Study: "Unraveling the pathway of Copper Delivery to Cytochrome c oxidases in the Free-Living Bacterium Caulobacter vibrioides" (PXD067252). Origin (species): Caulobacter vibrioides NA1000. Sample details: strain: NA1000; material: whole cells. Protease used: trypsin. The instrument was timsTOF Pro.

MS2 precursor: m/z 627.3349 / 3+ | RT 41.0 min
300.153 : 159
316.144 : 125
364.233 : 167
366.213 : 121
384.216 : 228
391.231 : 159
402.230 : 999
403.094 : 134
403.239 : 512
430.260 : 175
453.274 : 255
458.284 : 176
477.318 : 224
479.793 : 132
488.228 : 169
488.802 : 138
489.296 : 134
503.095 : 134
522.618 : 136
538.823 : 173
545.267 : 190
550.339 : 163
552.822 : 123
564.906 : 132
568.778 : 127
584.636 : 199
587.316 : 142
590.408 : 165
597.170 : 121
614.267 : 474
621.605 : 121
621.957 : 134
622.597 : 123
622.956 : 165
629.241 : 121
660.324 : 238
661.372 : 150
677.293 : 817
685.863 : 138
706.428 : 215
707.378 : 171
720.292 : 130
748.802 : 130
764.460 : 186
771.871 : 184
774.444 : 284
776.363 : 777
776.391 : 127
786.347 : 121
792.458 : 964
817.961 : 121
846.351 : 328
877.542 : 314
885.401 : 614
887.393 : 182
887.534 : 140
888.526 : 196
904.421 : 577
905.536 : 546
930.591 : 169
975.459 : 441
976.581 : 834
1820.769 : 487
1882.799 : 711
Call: LLHLLDSLAQVC(+57.02)DPGTK (99%)
Mods: carbamidomethylation on C12
Calculated monoisotopic mass: 1878.9873 Da
Precursor error: -2.4 ppm
Cleavages seen: 9 of 16
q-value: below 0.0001
From protein: Pilus assembly ATPase CpaE (cpaE, A0A0H3CAK9)
Species: Caulobacter vibrioides
Measured neutral mass: 1878.983 Da
Labelled peaks:
| m/z | ion |
|---|---|
| 402.230 | y4 |
| 677.293 | y6 +C(+57.02)D |
| 776.363 | y7 +V |
| 904.421 | y8 +Q |
| 975.459 | y9 +A |
| 488.228 | y9++ |
| 364.233 | b3 +LLH |
| 477.318 | b4 +L |
| 590.408 | b5 +L |
| 792.458 | b7 +DS |
| 905.536 | b8 +L |
| 453.274 | b8++ |
| 976.581 | b9 +A |
| 488.802 | b9++ |
| 552.822 | b10++ +Q |
| 887.393 | y8-NH3 |
| 774.444 | b7-H2O |
| 887.534 | b8-H2O |
| 479.793 | b9-H2O++ |
| 764.460 | a7 |